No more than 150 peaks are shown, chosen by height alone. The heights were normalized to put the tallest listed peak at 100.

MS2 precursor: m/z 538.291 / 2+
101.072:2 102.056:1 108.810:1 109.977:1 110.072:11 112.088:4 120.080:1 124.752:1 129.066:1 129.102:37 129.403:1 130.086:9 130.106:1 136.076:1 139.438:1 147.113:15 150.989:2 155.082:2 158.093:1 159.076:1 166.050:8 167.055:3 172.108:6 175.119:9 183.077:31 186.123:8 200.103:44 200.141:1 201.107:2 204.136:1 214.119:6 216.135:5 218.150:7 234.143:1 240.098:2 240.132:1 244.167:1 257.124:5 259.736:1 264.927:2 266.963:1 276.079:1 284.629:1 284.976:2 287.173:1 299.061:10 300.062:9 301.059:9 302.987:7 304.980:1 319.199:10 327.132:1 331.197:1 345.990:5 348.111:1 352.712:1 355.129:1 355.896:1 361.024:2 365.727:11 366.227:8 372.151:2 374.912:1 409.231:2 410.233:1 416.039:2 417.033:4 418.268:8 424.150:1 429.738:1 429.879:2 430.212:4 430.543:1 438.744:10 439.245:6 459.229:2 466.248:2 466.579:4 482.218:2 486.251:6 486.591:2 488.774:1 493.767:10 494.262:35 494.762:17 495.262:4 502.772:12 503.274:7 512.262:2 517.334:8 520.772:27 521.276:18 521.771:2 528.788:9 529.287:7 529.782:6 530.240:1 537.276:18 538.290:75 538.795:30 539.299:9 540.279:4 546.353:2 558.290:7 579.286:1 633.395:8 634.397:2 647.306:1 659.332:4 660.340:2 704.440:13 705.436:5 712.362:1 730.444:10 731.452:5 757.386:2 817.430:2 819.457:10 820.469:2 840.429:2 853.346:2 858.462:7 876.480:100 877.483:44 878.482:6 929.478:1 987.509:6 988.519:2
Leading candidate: AQGDASKVTAK
ID confidence: very strong
Also possible: nothing close
Mods: none
Chemical formula: C44H78N14O17
Calculated mass: 1074.5669 Da
From protein: Filamin-B (FLNB, O75369)
Organism: Homo sapiens
Order not fixed by the main ion series: S6-K7
Labelled peaks:
| m/z | ion |
|---|---|
| 101.072 | Imm-Q |
| 129.102 | y1-H2O+ |
| 130.086 | y1-NH3+ |
| 130.106 | y1-H2O+ 13C |
| 147.113 | y1+ |
| 159.076 | int. AS |
| 172.108 | a2+ |
| 183.077 | b2-NH3+ |
| 200.103 | b2+ |
| 200.141 | y2-H2O+ |
| 201.107 | b2+ 13C |
| 216.135 | int. SK |
| 218.150 | y2+ |
| 240.098 | b3-NH3+ |
| 257.124 | b3+ |
| 287.173 | int. ASK |
| 319.199 | y3+ |
| 355.129 | b4-NH3+ |
| 372.151 | b4+ |
| 418.268 | y4+ |
| 429.738 | y9-H2O++ |
| 438.744 | y9++ |
| 439.245 | y9++ 13C |
| 493.767 | y10-H2O++ |
| 494.262 | y10-NH3++ |
| 494.762 | y10-NH3++ 13C |
| 495.262 | y10-NH3++ 13C2 |
| 502.772 | y10++ |
| 503.274 | y10++ 13C |
| 538.290 | prec++ |
| 538.795 | prec++ 13C |
| 539.299 | prec++ 13C2 |
| 633.395 | y6+ |
| 634.397 | y6+ 13C |
| 757.386 | b8+ |
| 819.457 | y8+ |
| 840.429 | b9-H2O+ |
| 858.462 | y9-H2O+ |
| 876.480 | y9+ |
| 877.483 | y9+ 13C |
| 878.482 | y9+ 13C2 |
| 929.478 | b10+ |
| 987.509 | y10-NH3+ |
| 988.519 | y10-NH3+ 13C |

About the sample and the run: Sample from Homo sapiens. Experimental condition: strain: HCC1143; material: cells; extract: HLA class I bound peptides (immunoprecipitation); method: Q Exactive. Fragmented by HCD.